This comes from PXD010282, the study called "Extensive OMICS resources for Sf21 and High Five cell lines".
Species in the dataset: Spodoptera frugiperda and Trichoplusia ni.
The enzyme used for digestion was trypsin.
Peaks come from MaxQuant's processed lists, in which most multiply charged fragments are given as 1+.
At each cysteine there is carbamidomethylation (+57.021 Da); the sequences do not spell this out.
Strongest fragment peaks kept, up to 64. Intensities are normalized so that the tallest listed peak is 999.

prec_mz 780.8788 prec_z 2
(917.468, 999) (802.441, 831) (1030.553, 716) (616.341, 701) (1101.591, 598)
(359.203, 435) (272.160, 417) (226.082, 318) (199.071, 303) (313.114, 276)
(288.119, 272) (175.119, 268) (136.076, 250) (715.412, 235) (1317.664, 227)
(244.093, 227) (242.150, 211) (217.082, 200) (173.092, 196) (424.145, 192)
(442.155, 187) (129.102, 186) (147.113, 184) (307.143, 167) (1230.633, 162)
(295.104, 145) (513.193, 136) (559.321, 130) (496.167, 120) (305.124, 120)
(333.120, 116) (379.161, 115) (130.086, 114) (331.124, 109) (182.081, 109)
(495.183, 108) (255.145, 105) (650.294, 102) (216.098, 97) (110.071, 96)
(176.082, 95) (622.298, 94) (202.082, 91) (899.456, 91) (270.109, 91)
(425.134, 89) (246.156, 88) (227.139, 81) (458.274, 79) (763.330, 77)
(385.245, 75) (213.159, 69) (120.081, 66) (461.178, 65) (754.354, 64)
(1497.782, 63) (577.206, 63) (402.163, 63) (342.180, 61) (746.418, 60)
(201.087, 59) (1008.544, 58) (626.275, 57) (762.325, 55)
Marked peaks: 173.092 is EA-CO internal, 175.119 is y1, 199.071 is SE-H2O internal, 201.087 is EA internal, 202.082 is NS internal, 216.098 is a2, 217.082 is SE internal, 226.082 is b2-H2O, 244.093 is b2, 255.145 is y2-NH3, 270.109 is SEA-H2O internal, 288.119 is SEA internal, 313.114 is b3-H2O, 331.124 is b3, 342.180 is y3-NH3, 359.203 is y3, 402.163 is NSEA internal, 442.155 is b4-H2O, 458.274 is y4, 513.193 is b5-H2O, 559.321 is y5, 616.341 is y6, 626.275 is b6-H2O, 715.412 is y7, 802.441 is y8, 899.456 is y9-H2O, 917.468 is y9, 1030.553 is y10, 1101.591 is y11, 1230.633 is y12, 1317.664 is y13
Best candidate: ENSEALDSVGTVSPR
Confidence: confident
Elemental formula: C63H105N19O27 | Monoisotopic mass: 1559.7427 Da | Mass error: +0.2 ppm | Backbone bonds with an ion: 12 of 14 | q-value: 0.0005 | Neutral mass: 1559.743 Da | Order not fixed by the main ion series: E1-N2, S13-P14